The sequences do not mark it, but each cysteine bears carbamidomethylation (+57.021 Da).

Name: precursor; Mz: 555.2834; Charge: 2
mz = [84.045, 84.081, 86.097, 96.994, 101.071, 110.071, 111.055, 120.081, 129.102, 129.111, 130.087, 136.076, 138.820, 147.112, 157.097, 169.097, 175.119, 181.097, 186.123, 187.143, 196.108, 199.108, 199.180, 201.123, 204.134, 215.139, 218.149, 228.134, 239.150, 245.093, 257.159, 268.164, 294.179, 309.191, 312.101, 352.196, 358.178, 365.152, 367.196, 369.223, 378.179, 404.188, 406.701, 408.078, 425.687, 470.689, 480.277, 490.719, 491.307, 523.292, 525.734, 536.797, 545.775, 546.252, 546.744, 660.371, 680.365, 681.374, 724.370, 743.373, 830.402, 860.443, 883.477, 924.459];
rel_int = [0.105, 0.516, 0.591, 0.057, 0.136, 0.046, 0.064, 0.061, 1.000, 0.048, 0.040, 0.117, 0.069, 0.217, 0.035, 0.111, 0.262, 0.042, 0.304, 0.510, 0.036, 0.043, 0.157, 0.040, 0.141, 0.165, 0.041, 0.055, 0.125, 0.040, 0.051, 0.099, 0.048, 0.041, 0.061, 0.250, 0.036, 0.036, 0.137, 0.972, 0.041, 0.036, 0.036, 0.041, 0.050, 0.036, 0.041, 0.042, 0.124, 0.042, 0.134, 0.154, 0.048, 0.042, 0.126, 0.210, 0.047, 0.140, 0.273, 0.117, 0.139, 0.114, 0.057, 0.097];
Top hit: GKAEPM(ox)IYGK
Confidence: firm, 99%
Modifications: oxidation on M6
Calculated mass: 1108.5587 Da
Bond coverage: 7 of 9
Protein: G protein-regulated inducer of neurite outgrowth 1 (Gprin1, Q3UNH4)
Measured neutral mass: 1108.552 Da
Order not fixed by the main ion series: G1-K2, P5-M6
Assigned peaks: 147.112 (y1 +K), 204.134 (y2 +G), 367.196 (y3 +Y), 480.277 (y4 +I), 724.370 (y6 +PM(ox)), 186.123 (b2 +GK), 257.159 (b3 +A), 743.373 (b7), 129.102 (y1-H2O), 130.087 (y1-NH3), 660.371 (y6-CH4SO), 860.443 (y8-CH4SO), 169.097 (b2-NH3), 239.150 (b3-H2O), 358.178 (int PM(ox)I), 84.045 (Imm-E-H2O), 84.081 (Imm-K-NH3), 86.097 (Imm-L/I), 136.076 (Imm-Y)

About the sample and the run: The sample originates from Mus musculus. The sample: medium: heavy lysine (13C6-lysine) diet. Proteins were subjected to digestion with trypsin. Instrument: Q Exactive (fragmentation by HCD).